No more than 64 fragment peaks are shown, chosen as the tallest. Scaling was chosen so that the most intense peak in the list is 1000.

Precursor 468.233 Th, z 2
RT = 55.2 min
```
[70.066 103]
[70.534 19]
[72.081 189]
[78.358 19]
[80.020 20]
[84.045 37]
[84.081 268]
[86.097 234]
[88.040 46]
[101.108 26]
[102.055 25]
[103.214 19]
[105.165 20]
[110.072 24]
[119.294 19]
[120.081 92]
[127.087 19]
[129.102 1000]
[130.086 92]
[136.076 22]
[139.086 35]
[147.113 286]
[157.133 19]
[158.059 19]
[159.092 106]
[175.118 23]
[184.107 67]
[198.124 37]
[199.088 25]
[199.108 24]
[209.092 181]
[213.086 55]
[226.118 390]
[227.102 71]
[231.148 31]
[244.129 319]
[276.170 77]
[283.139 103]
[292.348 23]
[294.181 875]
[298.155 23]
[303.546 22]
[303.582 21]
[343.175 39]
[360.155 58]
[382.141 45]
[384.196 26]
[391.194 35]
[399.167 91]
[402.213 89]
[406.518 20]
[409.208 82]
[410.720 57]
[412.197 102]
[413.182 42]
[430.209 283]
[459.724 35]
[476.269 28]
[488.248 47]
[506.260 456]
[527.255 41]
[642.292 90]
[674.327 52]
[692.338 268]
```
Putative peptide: DKWPDFK (prob. 0.99)
Molecular formula: C45H62N10O12
Intensity explained: 79%
Cleavages seen: 6 of 6
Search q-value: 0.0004
Peptide ends: one end was not made by the enzyme
Ions assigned: 147.113 = y1, 294.181 = y2, 409.208 = y3, 506.260 = y4, 692.338 = y5, 410.720 = y6(2+), 244.129 = b2, 430.209 = b3, 527.255 = b4, 642.292 = b5, 129.102 = y1-H2O, 130.086 = y1-NH3, 276.170 = y2-H2O, 391.194 = y3-H2O, 488.248 = y4-H2O, 674.327 = y5-H2O, 226.118 = b2-H2O, 227.102 = b2-NH3, 412.197 = b3-H2O, 413.182 = b3-NH3, 88.040 = a1, 402.213 = a3, 459.724 = parent-NH3(2+), 213.086 = int PD, 360.155 = int PDF, 399.167 = int WPD, 70.066 = imm P, 84.081 = imm K-NH3, 101.108 = imm K, 120.081 = imm F, 159.092 = imm W

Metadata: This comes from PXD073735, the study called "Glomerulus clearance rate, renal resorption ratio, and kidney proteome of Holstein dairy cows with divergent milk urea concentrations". Sample: Bos taurus. The sample: strain: German Holstein; material: kidney cortex and medulla; medium: total mixed ration, 15% crude protein. Digestion: trypsin. The instrument used was Q Exactive HF.